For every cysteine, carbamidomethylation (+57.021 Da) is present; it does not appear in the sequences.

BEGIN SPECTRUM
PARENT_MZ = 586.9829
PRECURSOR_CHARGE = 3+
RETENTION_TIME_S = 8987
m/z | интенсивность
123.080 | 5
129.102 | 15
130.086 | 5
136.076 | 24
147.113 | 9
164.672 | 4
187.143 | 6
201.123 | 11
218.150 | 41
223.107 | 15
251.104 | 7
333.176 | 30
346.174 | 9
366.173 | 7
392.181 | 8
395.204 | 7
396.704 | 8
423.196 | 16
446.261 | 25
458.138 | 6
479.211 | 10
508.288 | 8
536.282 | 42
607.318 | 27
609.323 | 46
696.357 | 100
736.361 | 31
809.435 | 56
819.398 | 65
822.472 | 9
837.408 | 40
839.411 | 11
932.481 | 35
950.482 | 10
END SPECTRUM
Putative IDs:
1) GLDHIAETILSYLDAK 0.99
Formula: C79H127N19O26
Bond coverage: 12 of 15
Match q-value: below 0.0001
Source protein: FBXW1_11 (MEDL_4710, A0A8S3Q253)
Position in protein: 101-116
Order not shown by the fragments: G1-H4
Assigned peaks: 129.102 y1-H2O, 130.086 y1-NH3, 136.076 immonium Y, 147.113 y1, 201.123 y2-NH3, 218.150 y2, 223.107 internal SY-CO, 251.104 internal SY, 333.176 y3, 366.173 internal LDH, 392.181 internal YLD, 395.204 a4, 423.196 b4, 446.261 y4, 479.211 internal SYLD, 508.288 a5, 536.282 b5, 607.318 b6, 609.323 y5, 696.357 y6, 736.361 b7, 809.435 y7, 819.398 b8-H2O, 837.408 b8, 932.481 b9-H2O

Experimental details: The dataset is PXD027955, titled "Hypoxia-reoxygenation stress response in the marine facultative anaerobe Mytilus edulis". This sample is of Mytilus edulis origin. Sample conditions: material: digestive gland mitochondria; extract: phosphoprotein enrichment; treatment: normoxic control. Protein cleavage by trypsin. Measured on Q Exactive.